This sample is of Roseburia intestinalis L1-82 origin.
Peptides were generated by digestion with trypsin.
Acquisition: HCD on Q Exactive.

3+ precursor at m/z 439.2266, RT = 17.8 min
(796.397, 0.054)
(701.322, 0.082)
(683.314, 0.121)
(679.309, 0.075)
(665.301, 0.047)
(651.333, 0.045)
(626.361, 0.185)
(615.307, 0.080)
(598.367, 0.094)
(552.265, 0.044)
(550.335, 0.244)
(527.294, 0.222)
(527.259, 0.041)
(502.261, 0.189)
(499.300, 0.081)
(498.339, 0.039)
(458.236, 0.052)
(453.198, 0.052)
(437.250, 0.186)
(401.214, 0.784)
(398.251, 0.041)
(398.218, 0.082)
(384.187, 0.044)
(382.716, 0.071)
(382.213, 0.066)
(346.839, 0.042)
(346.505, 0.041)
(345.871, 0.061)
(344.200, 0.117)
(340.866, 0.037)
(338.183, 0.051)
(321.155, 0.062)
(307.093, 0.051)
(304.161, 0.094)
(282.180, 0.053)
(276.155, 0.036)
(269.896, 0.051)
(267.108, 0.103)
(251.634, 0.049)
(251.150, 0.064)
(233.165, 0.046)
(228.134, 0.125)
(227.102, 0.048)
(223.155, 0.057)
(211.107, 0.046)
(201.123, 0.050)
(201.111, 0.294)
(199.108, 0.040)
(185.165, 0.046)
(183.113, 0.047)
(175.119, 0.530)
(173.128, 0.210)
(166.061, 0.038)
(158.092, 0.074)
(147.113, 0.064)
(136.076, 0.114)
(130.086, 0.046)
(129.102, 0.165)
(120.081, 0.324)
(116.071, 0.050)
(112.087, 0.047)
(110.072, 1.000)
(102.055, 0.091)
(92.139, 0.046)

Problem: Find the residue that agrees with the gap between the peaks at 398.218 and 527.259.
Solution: Spacing 129.041 -> glutamate (E), residue mass 129.043.

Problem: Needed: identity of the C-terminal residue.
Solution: Arginine [R].

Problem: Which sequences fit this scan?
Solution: FLHESSLTPER, near certain, 99%

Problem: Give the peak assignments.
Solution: 175.119 (y1) | 304.161 (y2) | 401.214 (y3) | 201.111 (y3++) | 502.261 (y4) | 251.634 (y4++) | 398.218 (b3) | 527.259 (b4) | 701.322 (b6) | 458.236 (b8++) | 158.092 (y1-NH3) | 384.187 (y3-NH3) | 683.314 (b6-H2O) | 796.397 (b7-H2O) | 233.165 (a2) | 173.128 (internal SL-CO) | 183.113 (internal SL-H2O) | 199.108 (internal TP) | 201.123 (internal SL) | 223.155 (internal LH-CO) | 227.102 (internal PE) | 251.150 (internal LH) | 267.108 (internal HE) | 102.055 (immonium E) | 110.072 (immonium H) | 112.087 (immonium R-NH3) | 120.081 (immonium F)

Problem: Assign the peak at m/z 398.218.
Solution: The peak at m/z 398.218 is assigned to b3, which represents the first 3 residues (FLH), charge 1+.

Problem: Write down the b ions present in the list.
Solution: b3, b4, b6 and b8.